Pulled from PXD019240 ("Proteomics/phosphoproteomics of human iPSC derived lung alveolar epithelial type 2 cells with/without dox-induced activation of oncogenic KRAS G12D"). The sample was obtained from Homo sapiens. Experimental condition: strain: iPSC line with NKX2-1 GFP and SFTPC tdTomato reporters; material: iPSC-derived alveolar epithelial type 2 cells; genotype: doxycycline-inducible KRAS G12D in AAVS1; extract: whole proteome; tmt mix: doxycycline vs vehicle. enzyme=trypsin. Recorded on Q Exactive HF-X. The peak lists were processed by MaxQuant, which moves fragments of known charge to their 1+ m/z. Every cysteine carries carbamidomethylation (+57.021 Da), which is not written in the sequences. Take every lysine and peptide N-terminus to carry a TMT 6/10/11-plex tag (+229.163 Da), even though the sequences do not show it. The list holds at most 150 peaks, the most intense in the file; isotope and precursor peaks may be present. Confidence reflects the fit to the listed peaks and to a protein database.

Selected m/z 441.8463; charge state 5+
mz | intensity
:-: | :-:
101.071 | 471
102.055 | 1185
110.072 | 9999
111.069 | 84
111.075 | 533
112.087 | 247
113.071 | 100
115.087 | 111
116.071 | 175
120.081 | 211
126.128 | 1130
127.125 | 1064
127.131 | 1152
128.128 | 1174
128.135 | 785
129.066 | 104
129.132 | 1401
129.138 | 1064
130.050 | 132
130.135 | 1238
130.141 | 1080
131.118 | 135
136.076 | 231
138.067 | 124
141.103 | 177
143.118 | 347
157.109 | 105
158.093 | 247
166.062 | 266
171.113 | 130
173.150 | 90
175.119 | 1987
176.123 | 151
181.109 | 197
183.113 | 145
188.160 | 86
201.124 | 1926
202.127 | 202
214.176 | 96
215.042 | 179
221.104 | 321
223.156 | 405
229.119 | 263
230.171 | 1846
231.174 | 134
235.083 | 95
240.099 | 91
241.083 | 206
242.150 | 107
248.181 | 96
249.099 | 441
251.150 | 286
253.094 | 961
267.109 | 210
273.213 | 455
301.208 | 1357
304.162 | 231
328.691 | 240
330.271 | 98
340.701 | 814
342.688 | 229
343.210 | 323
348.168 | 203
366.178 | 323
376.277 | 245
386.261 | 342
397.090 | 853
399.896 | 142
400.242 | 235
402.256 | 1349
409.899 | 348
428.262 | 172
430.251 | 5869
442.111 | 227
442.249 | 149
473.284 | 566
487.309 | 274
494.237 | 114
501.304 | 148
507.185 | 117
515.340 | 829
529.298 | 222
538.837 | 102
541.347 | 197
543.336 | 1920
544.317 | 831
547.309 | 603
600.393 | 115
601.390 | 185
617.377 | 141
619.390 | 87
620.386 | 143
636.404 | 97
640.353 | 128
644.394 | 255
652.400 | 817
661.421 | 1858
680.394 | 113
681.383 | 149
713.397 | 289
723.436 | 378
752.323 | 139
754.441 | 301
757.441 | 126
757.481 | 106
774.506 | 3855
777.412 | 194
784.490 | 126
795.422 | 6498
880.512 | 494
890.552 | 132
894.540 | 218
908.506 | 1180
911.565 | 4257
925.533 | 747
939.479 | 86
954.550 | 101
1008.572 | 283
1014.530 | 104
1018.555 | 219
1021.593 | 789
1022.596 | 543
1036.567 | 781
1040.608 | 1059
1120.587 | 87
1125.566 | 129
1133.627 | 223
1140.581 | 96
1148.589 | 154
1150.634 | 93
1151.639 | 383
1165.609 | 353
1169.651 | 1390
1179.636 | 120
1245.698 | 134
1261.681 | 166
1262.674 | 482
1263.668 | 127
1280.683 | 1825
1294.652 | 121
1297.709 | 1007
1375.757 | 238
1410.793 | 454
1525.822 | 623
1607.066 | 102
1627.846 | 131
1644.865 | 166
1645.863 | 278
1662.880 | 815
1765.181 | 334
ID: AEIHDLQEEHIKER [99%]
Mods: only the fixed ones; Formula: C90[13C]8H159N25[15N]2O30; Precursor error: -0.2 ppm; Intensity explained: 81%; Bonds covered: 13 of 13; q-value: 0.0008; Protein: Kinesin-like protein KIF3B (KIF3B, O15066)
Explained peaks:
- imm(Q), 101.071
- imm(E), 102.055
- imm(H), 110.072
- imm(H) isotope, 111.075
- imm(R-17), 112.087
- tag reporter, 126.128
- tag reporter, 127.125
- tag reporter, 127.131
- tag reporter, 128.128
- tag reporter, 128.135
- tag reporter, 129.132
- tag reporter, 129.138
- tag reporter, 130.135
- tag reporter, 130.141
- y(1)-18, 157.109
- y(1)-17, 158.093
- y(1), 175.119
- y(1) isotope, 176.123
- DL-28 internal, 201.124
- DL-28 internal isotope, 202.127
- IH-28 internal, 223.156
- DL internal, 229.119
- intact tag, 230.171
- intact tag isotope, 231.174
- LQ internal, 242.150
- EH-18 internal, 249.099
- IH internal, 251.150
- HD internal, 253.094
- EH internal, 267.109
- a(1), 273.213
- b(1), 301.208
- y(2), 304.162
- b(4)^2, 340.701
- IHD internal, 366.178
- a(2), 402.256
- b(2), 430.251
- KE internal, 487.309
- HDLQ internal, 494.237
- a(3), 515.340
- b(3), 543.336
- IKE internal, 600.393
- y(8)-18^2, 640.353
- y(3)-17, 644.394
- a(4), 652.400
- y(3), 661.421
- b(4), 680.394
- y(4)-17, 757.481
- y(4), 774.506
- b(5)-18, 777.412
- b(5), 795.422
- a(6), 880.512
- y(5)-17, 894.540
- b(6), 908.506
- y(5), 911.565
- a(7), 1008.572
- b(7)-18, 1018.555
- b(7), 1036.567
- y(6), 1040.608
- b(8)-17, 1148.589
- y(7)-18, 1151.639
- b(8), 1165.609
- y(7), 1169.651
- y(8)-17, 1280.683
- b(9), 1294.652
- y(8), 1297.709
- y(9), 1410.793
- y(10), 1525.822
- y(11)-18, 1644.865
- y(11)-17, 1645.863
- y(11), 1662.880